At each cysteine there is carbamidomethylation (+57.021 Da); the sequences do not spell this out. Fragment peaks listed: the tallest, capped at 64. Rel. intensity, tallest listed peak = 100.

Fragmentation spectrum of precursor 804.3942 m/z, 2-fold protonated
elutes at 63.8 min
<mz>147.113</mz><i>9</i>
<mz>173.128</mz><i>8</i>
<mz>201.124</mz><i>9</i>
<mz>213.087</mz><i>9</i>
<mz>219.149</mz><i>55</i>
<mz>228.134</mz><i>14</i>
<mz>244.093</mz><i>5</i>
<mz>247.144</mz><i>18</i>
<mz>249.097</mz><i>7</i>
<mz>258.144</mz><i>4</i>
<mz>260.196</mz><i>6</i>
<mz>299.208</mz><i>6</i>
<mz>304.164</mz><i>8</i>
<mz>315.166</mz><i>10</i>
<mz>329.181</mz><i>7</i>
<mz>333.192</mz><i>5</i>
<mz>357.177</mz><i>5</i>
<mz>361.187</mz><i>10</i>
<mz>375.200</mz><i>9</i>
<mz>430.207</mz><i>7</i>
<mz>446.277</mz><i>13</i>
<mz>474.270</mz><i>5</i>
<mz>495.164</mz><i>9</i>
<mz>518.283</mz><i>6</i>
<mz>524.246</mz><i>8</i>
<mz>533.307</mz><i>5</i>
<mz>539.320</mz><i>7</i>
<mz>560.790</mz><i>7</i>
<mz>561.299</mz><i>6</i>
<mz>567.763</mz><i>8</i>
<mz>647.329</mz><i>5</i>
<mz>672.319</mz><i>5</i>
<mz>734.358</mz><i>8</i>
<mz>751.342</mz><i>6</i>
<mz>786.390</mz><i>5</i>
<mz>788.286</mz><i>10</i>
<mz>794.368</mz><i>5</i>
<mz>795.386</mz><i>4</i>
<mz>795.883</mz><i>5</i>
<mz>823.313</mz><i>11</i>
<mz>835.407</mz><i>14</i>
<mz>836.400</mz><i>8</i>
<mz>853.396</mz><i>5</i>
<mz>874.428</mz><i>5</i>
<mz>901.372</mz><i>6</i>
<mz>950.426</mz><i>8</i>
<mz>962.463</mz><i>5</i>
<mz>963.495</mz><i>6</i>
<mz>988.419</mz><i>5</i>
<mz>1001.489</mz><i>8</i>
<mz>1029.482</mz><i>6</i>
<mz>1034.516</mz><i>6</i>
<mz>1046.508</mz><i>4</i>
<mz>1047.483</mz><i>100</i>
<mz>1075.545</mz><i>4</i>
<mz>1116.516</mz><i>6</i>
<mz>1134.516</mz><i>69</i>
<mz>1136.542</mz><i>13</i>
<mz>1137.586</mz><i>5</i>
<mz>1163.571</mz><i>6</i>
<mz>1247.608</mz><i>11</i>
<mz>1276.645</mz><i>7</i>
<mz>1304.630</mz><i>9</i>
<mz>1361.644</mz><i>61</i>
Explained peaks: 147.11 -> y1, 173.13 -> internal-LS-CO, 201.12 -> internal-LS, 213.09 -> internal-PD, 219.15 -> a2, 228.13 -> internal-GGL, 247.14 -> b2, 258.14 -> internal-GLS, 260.20 -> y2, 304.16 -> b3, 315.17 -> internal-GGLS, 333.19 -> a4, 361.19 -> b4, 446.28 -> a5, 474.27 -> b5, 518.28 -> y4, 524.25 -> y9^2, 533.31 -> a6, 561.30 -> b6, 567.76 -> y10^2, 647.33 -> y5, 672.32 -> y13-H2O^2, 734.36 -> y6, 795.39 -> p-H2O^2, 795.88 -> p-NH3^2, 835.41 -> y7, 874.43 -> b9, 950.43 -> y8, 1029.48 -> y9-H2O, 1047.48 -> y9, 1116.52 -> y10-H2O, 1134.52 -> y10, 1247.61 -> y11, 1304.63 -> y12, 1361.64 -> y13
Putative peptide: FVGGLSPDTSEEQ(+0.98)IK
Match confidence: 99%
Close rivals: none close
Chemical formula: C70H110N16O27
Error: +0.8 ppm
Cleavages seen: 12 of 14
Source protein: Heterogeneous nuclear ribonucleoprotein D-like (HNRNPDL, O14979)
Location: 236-250
Taxon: Homo sapiens
Measured neutral mass: 1606.774 Da

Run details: The sample was taken from Homo sapiens. Fragmentation type: HCD.